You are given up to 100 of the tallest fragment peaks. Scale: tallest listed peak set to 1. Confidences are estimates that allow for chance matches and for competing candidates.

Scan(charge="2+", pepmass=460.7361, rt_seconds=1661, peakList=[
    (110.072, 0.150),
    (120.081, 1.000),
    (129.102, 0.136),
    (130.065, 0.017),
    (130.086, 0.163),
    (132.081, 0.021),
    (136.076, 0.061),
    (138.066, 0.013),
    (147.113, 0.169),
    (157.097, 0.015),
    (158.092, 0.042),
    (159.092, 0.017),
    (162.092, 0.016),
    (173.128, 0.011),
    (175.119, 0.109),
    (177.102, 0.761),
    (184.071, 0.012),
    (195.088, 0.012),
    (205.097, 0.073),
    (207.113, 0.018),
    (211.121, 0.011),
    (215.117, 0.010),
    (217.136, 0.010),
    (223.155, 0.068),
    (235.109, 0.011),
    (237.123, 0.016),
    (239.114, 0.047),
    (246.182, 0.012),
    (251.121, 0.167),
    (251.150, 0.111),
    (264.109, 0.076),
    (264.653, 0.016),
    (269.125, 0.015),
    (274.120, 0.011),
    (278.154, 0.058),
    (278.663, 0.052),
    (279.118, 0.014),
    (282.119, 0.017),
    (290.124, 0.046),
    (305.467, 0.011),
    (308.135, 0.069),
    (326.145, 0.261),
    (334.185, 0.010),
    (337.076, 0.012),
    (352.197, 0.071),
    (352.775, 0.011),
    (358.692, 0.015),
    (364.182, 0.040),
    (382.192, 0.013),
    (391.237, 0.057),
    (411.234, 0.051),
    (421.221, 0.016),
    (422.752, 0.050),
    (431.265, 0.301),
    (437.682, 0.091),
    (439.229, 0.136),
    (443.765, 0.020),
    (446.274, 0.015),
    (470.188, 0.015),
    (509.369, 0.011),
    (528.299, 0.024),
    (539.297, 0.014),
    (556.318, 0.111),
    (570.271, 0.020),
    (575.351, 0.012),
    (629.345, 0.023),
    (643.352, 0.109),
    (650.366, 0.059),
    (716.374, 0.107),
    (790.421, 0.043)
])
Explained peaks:
mz,ion
147.113,y1+ +K
278.154,y2+ +M
391.237,y3+ +L
528.299,y4+ +H
264.653,y4++
629.345,y5+ +T
716.374,y6+ +S
358.692,y6++
205.097,b2+ +GF
129.102,y1-H2O+
130.086,y1-NH3+
274.120,b3-H2O+
177.102,a2+
207.113,int FS-CO
211.121,int TH-CO
223.155,int HL-CO
235.109,int FS
239.114,int TH
251.150,int HL
308.135,int STH-H2O
326.145,int STH
334.185,int THL-H2O
352.197,int THL
382.192,int HLM
439.229,int STHL
110.072,imm H
120.081,imm F
Likeliest peptide: GFSTHLMK
Probability: 99%
Could also be: none close
Mods: none | Share of listed intensity explained: 67% | Cleavages seen: 6 of 7 | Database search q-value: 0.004 | Neutral mass: 919.458 Da | Termini: one end was not made by the enzyme | Stretches of unproven order: G1-F2

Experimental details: organism=Arabidopsis thaliana. Sample details: material: seedlings, 3 days old; strain: Col-0; genotype: pACTIN2::FLAG-eL18y transgenic; extract: anti-FLAG immunoprecipitate; method: in-gel digest, nanoLC-MS/MS Q Exactive. The protease here was trypsin. Fragmentation: HCD.